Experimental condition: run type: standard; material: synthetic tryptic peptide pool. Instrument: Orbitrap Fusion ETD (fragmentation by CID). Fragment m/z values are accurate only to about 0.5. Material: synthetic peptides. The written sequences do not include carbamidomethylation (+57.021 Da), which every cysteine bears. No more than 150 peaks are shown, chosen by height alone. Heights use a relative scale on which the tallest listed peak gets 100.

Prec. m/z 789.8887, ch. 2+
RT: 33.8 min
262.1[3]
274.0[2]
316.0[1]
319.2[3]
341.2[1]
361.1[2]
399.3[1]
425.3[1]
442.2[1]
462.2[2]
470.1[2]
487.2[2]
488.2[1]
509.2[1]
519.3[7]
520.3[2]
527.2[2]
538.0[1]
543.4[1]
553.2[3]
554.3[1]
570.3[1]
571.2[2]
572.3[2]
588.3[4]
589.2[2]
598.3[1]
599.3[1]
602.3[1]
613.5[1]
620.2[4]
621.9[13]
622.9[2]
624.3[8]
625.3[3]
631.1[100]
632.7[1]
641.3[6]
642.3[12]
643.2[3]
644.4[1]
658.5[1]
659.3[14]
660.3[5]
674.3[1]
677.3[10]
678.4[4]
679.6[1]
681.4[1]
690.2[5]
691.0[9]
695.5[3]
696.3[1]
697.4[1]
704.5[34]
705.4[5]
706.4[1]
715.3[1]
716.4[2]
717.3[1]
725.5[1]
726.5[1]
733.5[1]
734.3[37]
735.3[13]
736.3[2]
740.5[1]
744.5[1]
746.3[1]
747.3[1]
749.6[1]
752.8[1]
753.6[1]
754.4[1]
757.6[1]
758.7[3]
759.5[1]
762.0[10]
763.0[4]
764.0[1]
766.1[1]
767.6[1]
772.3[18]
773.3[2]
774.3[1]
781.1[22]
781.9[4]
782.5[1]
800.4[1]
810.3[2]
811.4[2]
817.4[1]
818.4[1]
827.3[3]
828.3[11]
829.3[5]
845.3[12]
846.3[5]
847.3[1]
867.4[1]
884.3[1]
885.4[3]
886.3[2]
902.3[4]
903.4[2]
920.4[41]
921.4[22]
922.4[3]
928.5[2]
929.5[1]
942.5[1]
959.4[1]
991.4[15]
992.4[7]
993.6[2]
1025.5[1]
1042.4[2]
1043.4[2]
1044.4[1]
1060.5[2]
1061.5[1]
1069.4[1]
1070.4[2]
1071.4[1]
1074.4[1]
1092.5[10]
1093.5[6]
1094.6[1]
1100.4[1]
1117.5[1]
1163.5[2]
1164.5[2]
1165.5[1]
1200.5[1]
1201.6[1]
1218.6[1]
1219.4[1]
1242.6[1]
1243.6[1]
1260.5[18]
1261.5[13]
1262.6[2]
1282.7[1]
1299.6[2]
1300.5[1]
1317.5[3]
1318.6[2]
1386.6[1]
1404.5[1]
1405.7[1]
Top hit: GNFPATAWGGTGTVSR, probability 0.99
PTMs: none | Calculated monoisotopic mass: 1577.7587 Da | Error: +2.7 ppm | Backbone bonds with an ion: 13 of 15 | Measured neutral mass: 1577.763 Da | Residues the ladder does not order: G1-N2, S15-R16
Assignments: 262.1 y2, 319.2 b3, 361.1 y3, 462.2 y4, 470.1 b5-NH3, 487.2 b5, 488.2 b5 isotope, 519.3 y5, 520.3 y5 isotope, 571.2 b6-NH3, 588.3 b6, 589.2 b6 isotope, 620.2 y6, 621.9 y13-H2O^2+, 631.1 y13^2+, 641.3 b7-H2O, 642.3 b7-NH3, 643.2 b7-NH3 isotope, 659.3 b7, 677.3 y7, 678.4 y7 isotope, 704.5 y14^2+, 734.3 y8, 735.3 y8 isotope, 781.1 p-H2O^2+, 827.3 b8-H2O, 828.3 b8-NH3, 829.3 b8-NH3 isotope, 845.3 b8, 846.3 b8 isotope, 885.4 b9-NH3, 886.3 b9-NH3 isotope, 902.3 b9, 920.4 y9, 921.4 y9 isotope, 991.4 y10, 992.4 y10 isotope, 1043.4 b11-NH3, 1044.4 b11-NH3 isotope, 1092.5 y11, 1093.5 y11 isotope, 1163.5 y12, 1260.5 y13, 1261.5 y13 isotope, 1299.6 b14-H2O, 1317.5 b14, 1318.6 b14 isotope